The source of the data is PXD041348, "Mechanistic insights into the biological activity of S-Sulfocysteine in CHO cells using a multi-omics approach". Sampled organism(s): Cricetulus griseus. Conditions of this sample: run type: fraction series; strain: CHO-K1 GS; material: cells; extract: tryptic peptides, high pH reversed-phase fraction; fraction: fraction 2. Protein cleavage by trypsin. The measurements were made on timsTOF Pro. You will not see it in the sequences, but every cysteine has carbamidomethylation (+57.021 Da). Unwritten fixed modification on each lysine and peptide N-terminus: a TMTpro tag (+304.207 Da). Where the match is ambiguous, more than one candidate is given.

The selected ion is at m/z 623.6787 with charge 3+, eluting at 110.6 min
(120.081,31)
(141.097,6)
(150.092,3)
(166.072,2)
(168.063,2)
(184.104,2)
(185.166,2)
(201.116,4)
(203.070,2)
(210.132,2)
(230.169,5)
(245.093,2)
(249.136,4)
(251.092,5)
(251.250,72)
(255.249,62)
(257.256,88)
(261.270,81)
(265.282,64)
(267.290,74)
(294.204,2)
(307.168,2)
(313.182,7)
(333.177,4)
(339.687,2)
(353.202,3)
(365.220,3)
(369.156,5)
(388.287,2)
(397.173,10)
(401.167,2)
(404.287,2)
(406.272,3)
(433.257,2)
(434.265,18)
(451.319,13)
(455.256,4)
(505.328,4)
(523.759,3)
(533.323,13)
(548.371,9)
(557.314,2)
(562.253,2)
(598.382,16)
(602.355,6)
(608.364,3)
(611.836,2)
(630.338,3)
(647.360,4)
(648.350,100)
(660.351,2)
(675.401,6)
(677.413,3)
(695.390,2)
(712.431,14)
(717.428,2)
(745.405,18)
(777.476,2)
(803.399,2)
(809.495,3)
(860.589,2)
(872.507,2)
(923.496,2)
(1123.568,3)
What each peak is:
120.081 → imm. F
397.173 → int DPPS
451.319 → y1
505.328 → a2
533.323 → b2
598.382 → y2
630.338 → b3-H2O
648.350 → b3
660.351 → y9-NH3 2+
712.431 → y3
745.405 → b4
Suggested sequence: EVDPPSDLNFK (confidence 0.99)
PTMs: only the fixed ones
Molecular formula: C72[13C]14H135N15[15N]4O26
Error: -1.8 ppm
Bond coverage: 6 of 10
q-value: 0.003
Order not fixed by the main ion series: E1-V2, P5-L8